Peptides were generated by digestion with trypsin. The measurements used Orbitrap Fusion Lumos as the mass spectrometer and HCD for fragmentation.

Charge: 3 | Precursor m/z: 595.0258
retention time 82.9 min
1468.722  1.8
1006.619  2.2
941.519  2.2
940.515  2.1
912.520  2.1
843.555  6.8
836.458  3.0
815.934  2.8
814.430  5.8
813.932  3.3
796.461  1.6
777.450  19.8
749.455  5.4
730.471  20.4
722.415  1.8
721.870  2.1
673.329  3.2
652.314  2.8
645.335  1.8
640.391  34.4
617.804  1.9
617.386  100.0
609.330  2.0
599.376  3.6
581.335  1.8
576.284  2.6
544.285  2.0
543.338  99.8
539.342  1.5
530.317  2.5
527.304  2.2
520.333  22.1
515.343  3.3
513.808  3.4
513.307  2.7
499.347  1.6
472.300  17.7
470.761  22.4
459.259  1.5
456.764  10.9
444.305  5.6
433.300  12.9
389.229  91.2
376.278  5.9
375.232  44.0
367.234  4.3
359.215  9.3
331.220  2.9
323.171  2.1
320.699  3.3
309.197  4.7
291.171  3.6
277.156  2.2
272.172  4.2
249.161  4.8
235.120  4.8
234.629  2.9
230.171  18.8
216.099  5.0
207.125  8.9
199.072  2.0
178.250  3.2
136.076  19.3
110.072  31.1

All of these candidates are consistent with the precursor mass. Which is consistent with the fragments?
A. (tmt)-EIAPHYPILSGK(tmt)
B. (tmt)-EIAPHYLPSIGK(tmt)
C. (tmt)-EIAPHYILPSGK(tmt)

Option C, (tmt)-EIAPHYILPSGK(tmt). The number of matched b and y ions is 13 for A, 14 for B and 17 for C.

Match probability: 99%
Assigned peaks:
110.07,immonium H
136.08,immonium Y
207.13,internal PH-CO
230.17,cleaved tag
235.12,internal PH
249.16,internal YI-CO
277.16,internal YI
309.20,y4++
331.22,a1
359.22,b1
376.28,y1
389.23,b5++
433.30,y2
444.31,a2
470.76,b6++
472.30,b2
515.34,a3
520.33,y3
527.30,b7++
543.34,b3
599.38,y4-H2O
617.39,y4
640.39,b4
730.47,y5
749.46,a5
777.45,b5
843.56,y6
912.52,a6
940.52,b6
941.52,b6 isotope
1006.62,y7